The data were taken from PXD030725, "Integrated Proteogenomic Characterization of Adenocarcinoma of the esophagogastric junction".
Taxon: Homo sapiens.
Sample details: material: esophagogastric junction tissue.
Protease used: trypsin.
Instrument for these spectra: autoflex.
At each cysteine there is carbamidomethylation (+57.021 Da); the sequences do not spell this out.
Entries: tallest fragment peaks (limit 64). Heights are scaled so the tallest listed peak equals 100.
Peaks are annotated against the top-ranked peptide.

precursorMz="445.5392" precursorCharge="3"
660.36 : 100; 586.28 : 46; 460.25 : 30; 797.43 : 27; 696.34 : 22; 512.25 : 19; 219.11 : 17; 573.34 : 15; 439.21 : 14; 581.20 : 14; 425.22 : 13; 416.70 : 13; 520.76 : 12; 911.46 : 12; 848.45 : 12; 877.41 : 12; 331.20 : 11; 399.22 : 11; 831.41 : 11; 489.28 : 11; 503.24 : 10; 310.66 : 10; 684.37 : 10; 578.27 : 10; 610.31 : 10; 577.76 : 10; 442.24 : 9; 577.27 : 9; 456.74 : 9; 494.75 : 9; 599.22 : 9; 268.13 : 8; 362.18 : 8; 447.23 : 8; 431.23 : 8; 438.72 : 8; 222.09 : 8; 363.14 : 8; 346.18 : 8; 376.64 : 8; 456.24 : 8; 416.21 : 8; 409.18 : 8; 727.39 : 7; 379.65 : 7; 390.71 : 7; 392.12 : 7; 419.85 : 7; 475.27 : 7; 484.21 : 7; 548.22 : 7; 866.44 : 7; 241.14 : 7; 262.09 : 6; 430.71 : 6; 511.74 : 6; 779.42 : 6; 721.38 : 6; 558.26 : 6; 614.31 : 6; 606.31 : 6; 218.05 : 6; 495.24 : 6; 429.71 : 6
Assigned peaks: 460.25 y4, 573.34 y5, 660.36 y6, 797.43 y7, 399.22 y7^2, 911.46 y8, 456.24 y8^2, 520.76 y9^2, 586.28 y10^2, 442.24 y4-18, 779.42 y7-18, 447.23 y8-18^2, 512.25 y9-17^2, 577.27 y10-18^2, 577.76 y10-17^2, 456.74 y8^2 isotope, 578.27 y10-17^2 isotope
Leading candidate: YMENHSIEGVR
Certainty: 0.99
Elemental formula: C56H87N17O19S | Calculated mass: 1333.6085 Da | Mass error: -9.5 ppm | Bonds covered: 7 of 10 | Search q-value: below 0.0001 | Source protein: Pre-mRNA-processing factor 39 (PRPF39, Q86UA1) | Residues: 396-406 | Organism: Homo sapiens | Residues the ladder does not order: E8-R11